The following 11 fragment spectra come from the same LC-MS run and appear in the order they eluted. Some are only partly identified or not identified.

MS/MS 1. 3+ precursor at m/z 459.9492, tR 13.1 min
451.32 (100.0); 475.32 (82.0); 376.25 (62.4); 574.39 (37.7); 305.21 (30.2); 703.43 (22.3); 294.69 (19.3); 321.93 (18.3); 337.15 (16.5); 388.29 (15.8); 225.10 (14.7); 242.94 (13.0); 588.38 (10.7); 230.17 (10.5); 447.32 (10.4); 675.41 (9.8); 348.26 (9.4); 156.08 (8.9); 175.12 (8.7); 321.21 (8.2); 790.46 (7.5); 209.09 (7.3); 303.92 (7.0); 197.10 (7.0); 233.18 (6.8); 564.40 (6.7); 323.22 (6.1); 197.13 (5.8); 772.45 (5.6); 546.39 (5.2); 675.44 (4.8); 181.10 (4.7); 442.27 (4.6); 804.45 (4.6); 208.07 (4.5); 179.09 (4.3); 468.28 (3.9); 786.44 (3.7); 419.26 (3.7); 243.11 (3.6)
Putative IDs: {"(tmtpro)-GLDISHK(tmtpro)": "low, 55%"}
Precursor neutral mass: 1376.826 Da
Fragment annotation:
m/z 197.10: internal SH-CO
m/z 225.10: internal SH
m/z 294.69: y2²⁺
m/z 305.21: tag ion
m/z 447.32: a2
m/z 451.32: y1
m/z 475.32: b2
m/z 588.38: y2
m/z 675.41: y3
m/z 675.44: a4
m/z 703.43: b4
m/z 772.45: b5-H2O
m/z 790.46: b5

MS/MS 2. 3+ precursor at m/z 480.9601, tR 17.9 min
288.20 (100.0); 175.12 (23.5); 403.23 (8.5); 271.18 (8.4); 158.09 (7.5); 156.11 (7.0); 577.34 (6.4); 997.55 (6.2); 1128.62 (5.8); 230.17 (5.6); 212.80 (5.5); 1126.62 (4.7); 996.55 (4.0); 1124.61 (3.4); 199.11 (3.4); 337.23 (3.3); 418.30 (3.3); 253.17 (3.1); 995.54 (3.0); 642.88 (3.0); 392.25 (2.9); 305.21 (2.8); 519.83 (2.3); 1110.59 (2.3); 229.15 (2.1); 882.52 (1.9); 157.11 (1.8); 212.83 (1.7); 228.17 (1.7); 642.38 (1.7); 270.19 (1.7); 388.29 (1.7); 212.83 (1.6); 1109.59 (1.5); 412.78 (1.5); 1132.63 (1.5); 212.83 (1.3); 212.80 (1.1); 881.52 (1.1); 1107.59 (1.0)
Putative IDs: {"(tmtpro)-SK(tmtpro)VDDLR": "fairly high, 85%"}
Share of listed intensity explained: 67%
Protein: 26S proteasome regulatory subunit 4 (Psmc1, P62193)
Residues: 97-103
Precursor neutral mass: 1439.858 Da
Stretches of unproven order: V3-D4
Fragment annotation:
m/z 157.11: y1-H2O
m/z 158.09: y1-NH3
m/z 175.12: y1
m/z 270.19: y2-H2O
m/z 271.18: y2-NH3
m/z 288.20: y2
m/z 305.21: tag ion
m/z 392.25: b1
m/z 403.23: y3
m/z 412.78: b2²⁺
m/z 519.83: b4²⁺
m/z 577.34: b5²⁺

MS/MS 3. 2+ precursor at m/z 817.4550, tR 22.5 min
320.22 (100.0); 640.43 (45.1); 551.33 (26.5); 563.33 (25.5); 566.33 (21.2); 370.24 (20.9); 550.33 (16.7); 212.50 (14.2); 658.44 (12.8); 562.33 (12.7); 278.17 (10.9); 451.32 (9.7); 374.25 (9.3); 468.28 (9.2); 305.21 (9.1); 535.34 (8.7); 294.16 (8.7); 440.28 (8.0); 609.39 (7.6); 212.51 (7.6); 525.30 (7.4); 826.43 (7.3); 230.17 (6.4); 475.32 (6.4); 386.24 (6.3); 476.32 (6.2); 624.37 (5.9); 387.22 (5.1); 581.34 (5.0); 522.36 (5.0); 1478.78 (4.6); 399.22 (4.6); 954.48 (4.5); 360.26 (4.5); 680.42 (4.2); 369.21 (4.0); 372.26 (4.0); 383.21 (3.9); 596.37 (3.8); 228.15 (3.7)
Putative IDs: {"(tmtpro)-YGVSDQASAK(tmtpro)": "fairly high, 90%"}
Share of listed intensity explained: 17%
Protein: Rho GTPase-activating protein 21 (Arhgap21, A0A8I6GDA1)
Residues: 307-316
Precursor neutral mass: 1632.895 Da
Stretches of unproven order: S4-D5
Fragment annotation:
m/z 305.21: tag ion
m/z 440.28: a1
m/z 451.32: y1
m/z 468.28: b1
m/z 522.36: y2
m/z 525.30: b2
m/z 596.37: a3
m/z 609.39: y3
m/z 624.37: b3
m/z 680.42: y4
m/z 826.43: b5
m/z 954.48: b6

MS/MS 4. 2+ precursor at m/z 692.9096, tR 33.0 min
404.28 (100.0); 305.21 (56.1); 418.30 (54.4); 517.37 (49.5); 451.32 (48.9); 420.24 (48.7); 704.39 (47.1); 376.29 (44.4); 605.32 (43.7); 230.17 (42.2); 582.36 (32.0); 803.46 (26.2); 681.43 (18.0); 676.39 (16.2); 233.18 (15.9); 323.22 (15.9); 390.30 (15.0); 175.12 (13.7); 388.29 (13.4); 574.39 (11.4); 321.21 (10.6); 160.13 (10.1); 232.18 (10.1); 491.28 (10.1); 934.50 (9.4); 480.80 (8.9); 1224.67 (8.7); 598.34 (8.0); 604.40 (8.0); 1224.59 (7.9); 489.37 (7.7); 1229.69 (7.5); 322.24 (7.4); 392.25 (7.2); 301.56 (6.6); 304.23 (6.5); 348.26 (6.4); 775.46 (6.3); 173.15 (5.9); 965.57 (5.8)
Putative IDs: {"(tmtpro)-DANVVMK(tmtpro)": "fairly high, 90%"}
Share of listed intensity explained: 43%
Precursor neutral mass: 1383.805 Da
Stretches of unproven order: none
Fragment annotation:
m/z 305.21: tag ion
m/z 392.25: a1
m/z 420.24: b1
m/z 451.32: y1
m/z 491.28: b2
m/z 582.36: y2
m/z 605.32: b3
m/z 676.39: a4
m/z 681.43: y3
m/z 704.39: b4
m/z 775.46: a5
m/z 803.46: b5
m/z 934.50: b6
m/z 965.57: y6

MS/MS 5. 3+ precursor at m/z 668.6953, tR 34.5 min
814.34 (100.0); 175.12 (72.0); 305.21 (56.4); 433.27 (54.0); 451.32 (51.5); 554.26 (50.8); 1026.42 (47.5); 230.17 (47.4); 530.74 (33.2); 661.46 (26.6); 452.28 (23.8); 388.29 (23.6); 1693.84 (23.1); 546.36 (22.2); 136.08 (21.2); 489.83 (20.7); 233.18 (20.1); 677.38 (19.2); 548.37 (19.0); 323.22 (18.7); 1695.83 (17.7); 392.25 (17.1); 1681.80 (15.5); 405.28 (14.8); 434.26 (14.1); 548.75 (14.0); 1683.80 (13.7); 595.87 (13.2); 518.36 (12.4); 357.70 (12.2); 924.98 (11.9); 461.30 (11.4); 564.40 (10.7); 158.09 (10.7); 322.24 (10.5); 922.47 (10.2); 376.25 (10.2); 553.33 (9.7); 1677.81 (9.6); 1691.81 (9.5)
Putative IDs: {"(tmtpro)-QIK(tmtpro)PDMESYER": "fairly high, 90%"}
Share of listed intensity explained: 50%
Protein: Pre-mRNA-splicing factor SYF2 (Syf2, Q4QRB2)
Residues: 140-150
Precursor neutral mass: 2003.064 Da
Stretches of unproven order: P4-D5, M6-E7, S8-E10
Fragment annotation:
m/z 136.08: imm. Y
m/z 158.09: y1-NH3
m/z 175.12: y1
m/z 305.21: tag ion
m/z 405.28: a1
m/z 433.27: b1
m/z 489.83: b3²⁺
m/z 518.36: a2
m/z 546.36: b2
m/z 554.26: y4
m/z 595.87: b5²⁺
m/z 814.34: y6
m/z 1026.42: y8

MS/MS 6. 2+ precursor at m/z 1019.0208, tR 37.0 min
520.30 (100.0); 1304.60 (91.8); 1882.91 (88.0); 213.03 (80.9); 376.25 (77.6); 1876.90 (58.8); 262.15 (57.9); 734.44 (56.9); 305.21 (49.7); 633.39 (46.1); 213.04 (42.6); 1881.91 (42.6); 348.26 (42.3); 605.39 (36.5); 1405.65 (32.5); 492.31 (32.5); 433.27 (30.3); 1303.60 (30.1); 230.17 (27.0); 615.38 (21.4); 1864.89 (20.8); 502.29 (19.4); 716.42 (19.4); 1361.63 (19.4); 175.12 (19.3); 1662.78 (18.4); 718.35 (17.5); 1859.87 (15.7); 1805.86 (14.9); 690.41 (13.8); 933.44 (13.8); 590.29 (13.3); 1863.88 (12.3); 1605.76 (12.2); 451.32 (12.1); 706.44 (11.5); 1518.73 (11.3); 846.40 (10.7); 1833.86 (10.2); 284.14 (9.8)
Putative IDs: {"(tmtpro)-AGSITPWSSQQQAESR": "high, 99%"}
Share of listed intensity explained: 53%
Protein: RIKEN cDNA B630019K06 gene (Fbxl17l1, A0ABK0LW38)
Residues: 278-293
Precursor neutral mass: 2036.027 Da
Stretches of unproven order: P6-S8, Q12-E14
Fragment annotation:
m/z 175.12: y1
m/z 262.15: y2
m/z 284.14: internal PW
m/z 305.21: tag ion
m/z 348.26: a1
m/z 376.25: b1
m/z 433.27: b2
m/z 492.31: a3
m/z 502.29: b3-H2O
m/z 520.30: b3
m/z 590.29: y5
m/z 605.39: a4
m/z 615.38: b4-H2O
m/z 633.39: b4
m/z 706.44: a5
m/z 716.42: b5-H2O
m/z 718.35: y6
m/z 734.44: b5
m/z 846.40: y7
m/z 933.44: y8
m/z 1303.60: y11

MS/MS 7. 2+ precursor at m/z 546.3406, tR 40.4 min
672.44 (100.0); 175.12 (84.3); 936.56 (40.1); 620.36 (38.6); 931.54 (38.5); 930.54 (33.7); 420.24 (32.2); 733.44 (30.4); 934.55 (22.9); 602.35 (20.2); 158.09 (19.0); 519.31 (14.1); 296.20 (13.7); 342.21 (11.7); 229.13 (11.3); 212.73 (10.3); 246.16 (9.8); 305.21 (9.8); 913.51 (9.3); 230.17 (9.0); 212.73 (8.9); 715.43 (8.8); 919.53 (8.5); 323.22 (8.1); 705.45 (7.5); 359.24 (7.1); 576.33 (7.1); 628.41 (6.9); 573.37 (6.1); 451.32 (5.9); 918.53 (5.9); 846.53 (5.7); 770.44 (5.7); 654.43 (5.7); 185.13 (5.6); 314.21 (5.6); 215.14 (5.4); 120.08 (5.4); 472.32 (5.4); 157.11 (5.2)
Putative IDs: {"(tmtpro)-DVTLLAR": "fairly high, 95%"}
Share of listed intensity explained: 67%
Precursor neutral mass: 1090.667 Da
Stretches of unproven order: none
Fragment annotation:
m/z 157.11: y1-H2O
m/z 158.09: y1-NH3
m/z 175.12: y1
m/z 185.13: internal LA
m/z 215.14: internal TL
m/z 229.13: y2-NH3
m/z 246.16: y2
m/z 296.20: internal VTL-H2O
m/z 305.21: tag ion
m/z 314.21: internal VTL
m/z 342.21: y3-NH3
m/z 359.24: y3
m/z 420.24: b1
m/z 472.32: y4
m/z 519.31: b2
m/z 573.37: y5
m/z 602.35: b3-H2O
m/z 620.36: b3
m/z 654.43: y6-H2O
m/z 672.44: y6
m/z 705.45: a4
m/z 715.43: b4-H2O
m/z 733.44: b4
m/z 846.53: b5

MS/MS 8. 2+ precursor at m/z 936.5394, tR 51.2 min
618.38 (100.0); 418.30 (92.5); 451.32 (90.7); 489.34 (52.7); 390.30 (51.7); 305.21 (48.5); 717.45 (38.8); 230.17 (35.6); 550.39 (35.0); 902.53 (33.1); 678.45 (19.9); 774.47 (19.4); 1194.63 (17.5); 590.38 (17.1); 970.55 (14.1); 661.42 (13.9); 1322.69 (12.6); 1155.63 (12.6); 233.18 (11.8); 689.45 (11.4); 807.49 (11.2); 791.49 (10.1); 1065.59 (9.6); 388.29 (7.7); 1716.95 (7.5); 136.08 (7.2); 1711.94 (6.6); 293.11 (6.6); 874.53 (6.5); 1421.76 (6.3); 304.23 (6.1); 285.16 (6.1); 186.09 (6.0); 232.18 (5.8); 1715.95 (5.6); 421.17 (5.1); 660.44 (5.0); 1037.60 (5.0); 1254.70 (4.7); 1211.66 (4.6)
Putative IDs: {"(tmtpro)-LAEVGQYEQVK(tmtpro)": "high, 99%"}
Share of listed intensity explained: 88%
Precursor neutral mass: 1871.064 Da
Stretches of unproven order: none
Fragment annotation:
m/z 136.08: imm. Y
m/z 186.09: internal GQ
m/z 285.16: internal VGQ
m/z 293.11: internal YE
m/z 305.21: tag ion
m/z 390.30: a1
m/z 418.30: b1
m/z 421.17: internal QYE
m/z 451.32: y1
m/z 489.34: b2
m/z 550.39: y2
m/z 590.38: a3
m/z 618.38: b3
m/z 660.44: y3-H2O
m/z 661.42: y3-NH3
m/z 678.45: y3
m/z 689.45: a4
m/z 717.45: b4
m/z 774.47: b5
m/z 807.49: y4
m/z 874.53: a6
m/z 902.53: b6
m/z 970.55: y5
m/z 1037.60: a7
m/z 1065.59: b7
m/z 1155.63: y7
m/z 1194.63: b8
m/z 1254.70: y8
m/z 1322.69: b9
m/z 1421.76: b10

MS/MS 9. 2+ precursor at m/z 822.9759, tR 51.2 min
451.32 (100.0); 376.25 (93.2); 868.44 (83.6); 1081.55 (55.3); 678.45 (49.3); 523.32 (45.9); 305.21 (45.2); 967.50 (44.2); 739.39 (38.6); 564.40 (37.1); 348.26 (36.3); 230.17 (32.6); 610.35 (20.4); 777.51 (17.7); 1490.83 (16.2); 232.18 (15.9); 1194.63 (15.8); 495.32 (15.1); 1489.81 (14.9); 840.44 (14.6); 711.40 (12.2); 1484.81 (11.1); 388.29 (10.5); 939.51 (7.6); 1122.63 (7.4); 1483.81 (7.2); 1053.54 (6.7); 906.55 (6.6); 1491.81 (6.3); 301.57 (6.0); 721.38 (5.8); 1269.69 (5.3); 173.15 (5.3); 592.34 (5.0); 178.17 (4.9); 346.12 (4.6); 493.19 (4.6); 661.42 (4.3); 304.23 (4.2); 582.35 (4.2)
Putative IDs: {"(tmtpro)-YRDEVNLK(tmtpro)": "low, 55%"}
Precursor neutral mass: 1643.937 Da
Fragment annotation:
m/z 451.32: y1
m/z 564.40: y2
m/z 661.42: y3-NH3
m/z 678.45: y3
m/z 711.40: a3
m/z 721.38: b3-H2O
m/z 739.39: b3
m/z 777.51: y4
m/z 840.44: a4
m/z 868.44: b4
m/z 906.55: y5
m/z 939.51: a5
m/z 967.50: b5
m/z 1081.55: b6
m/z 1194.63: b7

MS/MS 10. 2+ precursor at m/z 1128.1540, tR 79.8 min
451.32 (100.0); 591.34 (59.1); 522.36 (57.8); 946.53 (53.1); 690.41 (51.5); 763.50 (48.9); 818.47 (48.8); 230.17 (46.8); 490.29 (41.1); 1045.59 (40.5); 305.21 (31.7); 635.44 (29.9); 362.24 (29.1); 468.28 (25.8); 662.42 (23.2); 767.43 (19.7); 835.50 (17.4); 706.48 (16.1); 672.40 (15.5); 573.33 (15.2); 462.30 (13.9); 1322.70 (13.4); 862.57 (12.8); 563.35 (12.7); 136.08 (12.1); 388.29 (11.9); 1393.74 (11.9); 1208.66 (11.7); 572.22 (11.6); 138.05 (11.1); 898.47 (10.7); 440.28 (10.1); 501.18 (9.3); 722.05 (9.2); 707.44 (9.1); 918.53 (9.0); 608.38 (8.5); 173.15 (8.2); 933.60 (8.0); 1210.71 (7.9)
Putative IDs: {"(tmtpro)-GQTVQQVYNAVGALAK(tmtpro)": "high, 99%"}
Share of listed intensity explained: 79%
Precursor neutral mass: 2254.293 Da
Stretches of unproven order: none
Fragment annotation:
m/z 136.08: imm. Y
m/z 305.21: tag ion
m/z 362.24: b1
m/z 451.32: y1
m/z 462.30: a2
m/z 490.29: b2
m/z 522.36: y2
m/z 563.35: a3
m/z 573.33: b3-H2O
m/z 591.34: b3
m/z 635.44: y3
m/z 662.42: a4
m/z 672.40: b4-H2O
m/z 690.41: b4
m/z 706.48: y4
m/z 763.50: y5
m/z 818.47: b5
m/z 862.57: y6
m/z 918.53: a6
m/z 933.60: y7
m/z 946.53: b6
m/z 1045.59: b7
m/z 1208.66: b8
m/z 1210.71: y9
m/z 1322.70: b9
m/z 1393.74: b10

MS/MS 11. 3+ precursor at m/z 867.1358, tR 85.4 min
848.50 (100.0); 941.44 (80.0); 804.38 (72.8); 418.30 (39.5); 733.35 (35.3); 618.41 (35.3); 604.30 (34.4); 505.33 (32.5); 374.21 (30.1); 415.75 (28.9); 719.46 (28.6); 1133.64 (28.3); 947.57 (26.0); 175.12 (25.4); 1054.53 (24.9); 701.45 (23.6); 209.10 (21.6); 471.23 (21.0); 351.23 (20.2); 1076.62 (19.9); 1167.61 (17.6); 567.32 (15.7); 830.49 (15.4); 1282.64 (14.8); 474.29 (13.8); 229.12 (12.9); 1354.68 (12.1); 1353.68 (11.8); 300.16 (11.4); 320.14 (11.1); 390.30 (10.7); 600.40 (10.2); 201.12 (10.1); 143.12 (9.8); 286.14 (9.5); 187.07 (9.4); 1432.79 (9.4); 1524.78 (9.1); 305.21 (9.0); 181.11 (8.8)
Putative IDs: {"(tmtpro)-LSLTEVEGLADLIHAETEAQR": "high, 99%"}
Share of listed intensity explained: 89%
Precursor neutral mass: 2598.386 Da
Stretches of unproven order: T17-E18, A19-Q20
Fragment annotation:
m/z 175.12: y1
m/z 181.11: internal HA-CO
m/z 187.07: internal EG
m/z 201.12: internal SL
m/z 209.10: internal HA
m/z 229.12: internal EV
m/z 286.14: internal VEG
m/z 300.16: internal EGL
m/z 305.21: tag ion
m/z 374.21: y3
m/z 390.30: a1
m/z 418.30: b1
m/z 471.23: y8²⁺
m/z 505.33: b2
m/z 600.40: b3-H2O
m/z 604.30: y5
m/z 618.41: b3
m/z 701.45: b4-H2O
m/z 719.46: b4
m/z 733.35: y6
m/z 804.38: y7
m/z 830.49: b5-H2O
m/z 848.50: b5
m/z 941.44: y8
m/z 947.57: b6
m/z 1054.53: y9
m/z 1076.62: b7
m/z 1133.64: b8
m/z 1167.61: y10
m/z 1282.64: y11
m/z 1353.68: y12
m/z 1354.68: y12+i
m/z 1432.79: b11

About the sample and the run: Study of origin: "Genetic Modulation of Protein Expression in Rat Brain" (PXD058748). Species sampled: Rattus norvegicus. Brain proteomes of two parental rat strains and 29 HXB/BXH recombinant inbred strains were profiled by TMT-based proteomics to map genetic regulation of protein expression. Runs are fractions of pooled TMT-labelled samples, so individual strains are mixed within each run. enzyme=trypsin. MS/MS on Orbitrap Fusion, fragmentation by HCD.